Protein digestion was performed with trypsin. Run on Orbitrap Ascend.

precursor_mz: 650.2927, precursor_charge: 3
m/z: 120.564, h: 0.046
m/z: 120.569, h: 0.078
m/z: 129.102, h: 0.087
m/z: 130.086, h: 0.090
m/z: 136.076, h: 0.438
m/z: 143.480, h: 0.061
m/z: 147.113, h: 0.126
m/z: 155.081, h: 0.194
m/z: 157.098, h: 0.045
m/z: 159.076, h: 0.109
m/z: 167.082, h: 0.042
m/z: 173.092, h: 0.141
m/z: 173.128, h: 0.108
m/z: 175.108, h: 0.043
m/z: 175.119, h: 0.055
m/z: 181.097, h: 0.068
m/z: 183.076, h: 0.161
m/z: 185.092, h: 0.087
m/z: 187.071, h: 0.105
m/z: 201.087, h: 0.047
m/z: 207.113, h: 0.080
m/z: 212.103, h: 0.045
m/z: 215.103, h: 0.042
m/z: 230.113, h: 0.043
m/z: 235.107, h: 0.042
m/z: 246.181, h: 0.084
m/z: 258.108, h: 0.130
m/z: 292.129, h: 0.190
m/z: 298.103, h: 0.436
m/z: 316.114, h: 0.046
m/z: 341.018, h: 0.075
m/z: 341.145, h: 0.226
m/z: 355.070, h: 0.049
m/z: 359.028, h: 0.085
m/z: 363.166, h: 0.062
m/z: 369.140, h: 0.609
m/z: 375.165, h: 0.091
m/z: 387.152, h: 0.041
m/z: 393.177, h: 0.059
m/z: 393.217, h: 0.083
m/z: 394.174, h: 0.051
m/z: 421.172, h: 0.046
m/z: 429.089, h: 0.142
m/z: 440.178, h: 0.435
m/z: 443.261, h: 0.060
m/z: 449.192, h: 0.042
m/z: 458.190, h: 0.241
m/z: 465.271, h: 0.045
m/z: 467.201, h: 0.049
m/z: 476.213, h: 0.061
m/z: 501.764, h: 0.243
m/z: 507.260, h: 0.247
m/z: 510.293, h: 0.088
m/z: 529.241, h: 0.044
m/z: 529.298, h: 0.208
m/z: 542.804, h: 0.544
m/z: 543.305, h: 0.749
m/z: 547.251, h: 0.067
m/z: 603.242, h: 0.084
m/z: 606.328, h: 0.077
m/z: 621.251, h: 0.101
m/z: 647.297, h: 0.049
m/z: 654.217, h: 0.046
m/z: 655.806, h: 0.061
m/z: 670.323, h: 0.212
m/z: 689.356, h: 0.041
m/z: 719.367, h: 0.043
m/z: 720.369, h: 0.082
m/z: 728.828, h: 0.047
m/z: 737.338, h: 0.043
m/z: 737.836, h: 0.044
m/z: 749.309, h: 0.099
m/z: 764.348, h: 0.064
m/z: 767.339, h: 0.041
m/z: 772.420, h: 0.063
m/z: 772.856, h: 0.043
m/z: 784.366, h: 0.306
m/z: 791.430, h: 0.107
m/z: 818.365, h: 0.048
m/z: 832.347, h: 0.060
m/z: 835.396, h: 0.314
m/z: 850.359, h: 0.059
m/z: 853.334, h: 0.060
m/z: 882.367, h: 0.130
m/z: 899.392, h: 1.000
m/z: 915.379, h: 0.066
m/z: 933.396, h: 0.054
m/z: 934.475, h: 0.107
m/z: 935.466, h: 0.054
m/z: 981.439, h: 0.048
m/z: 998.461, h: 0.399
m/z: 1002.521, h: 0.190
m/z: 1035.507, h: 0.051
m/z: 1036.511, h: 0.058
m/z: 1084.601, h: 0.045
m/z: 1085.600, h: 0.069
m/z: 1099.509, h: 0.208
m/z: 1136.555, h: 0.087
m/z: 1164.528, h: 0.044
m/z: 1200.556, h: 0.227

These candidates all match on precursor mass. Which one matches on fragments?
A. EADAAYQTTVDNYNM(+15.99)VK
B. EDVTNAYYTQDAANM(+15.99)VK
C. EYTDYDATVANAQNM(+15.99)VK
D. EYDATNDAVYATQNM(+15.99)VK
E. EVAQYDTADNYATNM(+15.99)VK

A fits best.

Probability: 99%
Assigned peaks:
y1-H2O: 129.102
y1-NH3: 130.086
imm. Y: 136.076
y1: 147.113
internal AD-CO: 159.076
a2: 173.092
b2-H2O: 183.076
internal AD: 187.071
b2: 201.087
internal AY-CO: 207.113
internal QT-H2O: 212.103
internal VD: 215.103
internal QT: 230.113
internal AY: 235.107
y2: 246.181
internal ADA: 258.108
internal YQ: 292.129
b3-H2O: 298.103
b3: 316.114
internal AYQ: 363.166
b4-H2O: 369.140
internal YQT-H2O: 375.165
b4: 387.152
internal YQT: 393.177
y3: 393.217
internal DAAY: 421.172
b5-H2O: 440.178
y4-CH4SO: 443.261
b5: 458.190
y4: 507.260
b6-H2O: 603.242
y5-CH4SO: 606.328
b6: 621.251
y11-H2O++: 655.806
y5: 670.323
y6-CH4SO: 720.369
y12-H2O++: 737.338
y12-NH3++: 737.836
b7: 749.309
y6-NH3: 767.339
y13-H2O++: 772.856
y6: 784.366
b8-H2O: 832.347
y7-CH4SO: 835.396
b8: 850.359
y7-NH3: 882.367
y7: 899.392
b9-H2O: 933.396
y8-NH3: 981.439
y8: 998.461
y9-CH4SO: 1035.507
y9-CH4SO isotope: 1036.511
y9: 1099.509
y10-CH4SO: 1136.555
y10: 1200.556